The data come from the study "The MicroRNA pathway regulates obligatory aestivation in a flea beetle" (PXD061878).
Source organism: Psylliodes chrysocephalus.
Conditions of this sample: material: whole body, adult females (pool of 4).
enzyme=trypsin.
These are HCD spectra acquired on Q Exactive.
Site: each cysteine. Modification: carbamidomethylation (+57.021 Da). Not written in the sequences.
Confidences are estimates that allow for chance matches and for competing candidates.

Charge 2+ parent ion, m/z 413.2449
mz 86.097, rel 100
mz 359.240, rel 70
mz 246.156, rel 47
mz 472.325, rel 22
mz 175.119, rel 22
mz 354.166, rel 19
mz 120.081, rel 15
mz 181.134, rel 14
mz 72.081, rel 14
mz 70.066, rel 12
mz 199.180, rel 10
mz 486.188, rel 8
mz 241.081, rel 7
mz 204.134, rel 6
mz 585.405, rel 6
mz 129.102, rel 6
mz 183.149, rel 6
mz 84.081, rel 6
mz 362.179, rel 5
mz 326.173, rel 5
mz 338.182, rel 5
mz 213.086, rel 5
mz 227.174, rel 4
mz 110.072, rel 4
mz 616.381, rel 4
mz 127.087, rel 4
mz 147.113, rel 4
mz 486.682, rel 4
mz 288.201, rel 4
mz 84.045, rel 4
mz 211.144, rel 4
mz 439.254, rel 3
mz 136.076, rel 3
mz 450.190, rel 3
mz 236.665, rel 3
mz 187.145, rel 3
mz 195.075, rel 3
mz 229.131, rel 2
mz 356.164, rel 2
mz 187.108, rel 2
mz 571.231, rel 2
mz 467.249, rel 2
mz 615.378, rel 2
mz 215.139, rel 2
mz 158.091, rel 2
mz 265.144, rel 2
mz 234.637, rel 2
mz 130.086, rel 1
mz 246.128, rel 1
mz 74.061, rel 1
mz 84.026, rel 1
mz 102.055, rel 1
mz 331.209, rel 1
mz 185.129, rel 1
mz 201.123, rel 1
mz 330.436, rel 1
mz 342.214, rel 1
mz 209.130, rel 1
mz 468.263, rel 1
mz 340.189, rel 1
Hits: {"[Gln->pyro-Glu]-QELLLAR": "99%"}
Modifications: cyclisation to pyroglutamate on the N-terminus; Elemental formula: C37H64N10O11; Error: -0.4 ppm; Share of listed intensity explained: 68%; Cleavages seen: 5 of 6; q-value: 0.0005; Source protein: 26S proteasome non-ATPase regulatory subunit 8 (PSYICH_LOCUS3284, A0A9P0G6P7); Protein positions: 55-61; Protein's organism: Psylliodes chrysocephalus; Residues the ladder does not order: Q1-E2
Interpreted peaks:
86.10	imm L/I
359.24	y3
246.16	y2
472.33	y4
175.12	y1
354.17	b3
199.18	int(LL-28)
241.08	b2
585.41	y5
326.17	a3
213.09	a2
227.17	int(LL)
84.05	a1
439.25	a4
236.67	y4^2
229.13	y2-17
467.25	b4
158.09	y1-17
102.06	imm E
185.13	int(LA)
342.21	y3-17